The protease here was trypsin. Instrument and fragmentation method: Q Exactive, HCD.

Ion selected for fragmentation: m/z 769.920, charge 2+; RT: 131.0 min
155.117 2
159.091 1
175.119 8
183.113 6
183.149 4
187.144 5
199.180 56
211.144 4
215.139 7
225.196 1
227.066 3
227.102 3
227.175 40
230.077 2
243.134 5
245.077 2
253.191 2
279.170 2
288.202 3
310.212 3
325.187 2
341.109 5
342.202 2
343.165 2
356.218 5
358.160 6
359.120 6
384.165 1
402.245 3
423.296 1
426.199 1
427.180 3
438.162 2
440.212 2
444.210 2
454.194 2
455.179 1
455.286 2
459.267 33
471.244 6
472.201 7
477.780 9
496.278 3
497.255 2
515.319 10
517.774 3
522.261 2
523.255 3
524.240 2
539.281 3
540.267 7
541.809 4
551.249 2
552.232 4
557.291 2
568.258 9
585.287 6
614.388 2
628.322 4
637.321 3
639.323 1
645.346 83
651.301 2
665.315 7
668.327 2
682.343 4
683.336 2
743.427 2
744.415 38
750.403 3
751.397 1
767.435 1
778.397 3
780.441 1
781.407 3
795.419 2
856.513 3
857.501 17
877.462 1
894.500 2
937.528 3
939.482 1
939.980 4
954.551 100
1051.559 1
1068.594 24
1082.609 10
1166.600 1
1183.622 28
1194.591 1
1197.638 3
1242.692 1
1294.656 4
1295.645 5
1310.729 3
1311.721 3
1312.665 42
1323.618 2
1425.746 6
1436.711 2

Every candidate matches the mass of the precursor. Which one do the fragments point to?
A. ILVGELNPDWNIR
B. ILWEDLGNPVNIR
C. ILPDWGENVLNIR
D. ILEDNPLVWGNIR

Pick D, ILEDNPLVWGNIR.

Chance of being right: 99%
Ions assigned:
159.091 immonium W
175.119 y1
183.149 internal PL-28
199.180 a2
211.144 internal PL
215.139 internal LE-28
227.066 internal ED-18
227.175 b2
230.077 internal DN
243.134 internal LE
245.077 internal ED
288.202 y2
310.212 internal PLV
325.187 internal NPL
341.109 internal EDN-18
356.218 b3
358.160 internal LED
359.120 internal EDN
402.245 y3
440.212 internal DNPL
459.267 y4
471.244 b4
472.201 internal LEDN
477.780 y8^2+
557.291 a5
568.258 b5-17
585.287 b5
628.322 y5-17
645.346 y5
665.315 b6-17
682.343 b6
744.415 y6
778.397 b7-17
795.419 b7
857.501 y7
877.462 b8-17
894.500 b8
937.528 y8-17
954.551 y8
1051.559 y9-17
1068.594 y9
1166.600 y10-17
1183.622 y10
1294.656 y11-18
1295.645 y11-17
1312.665 y11
1425.746 y12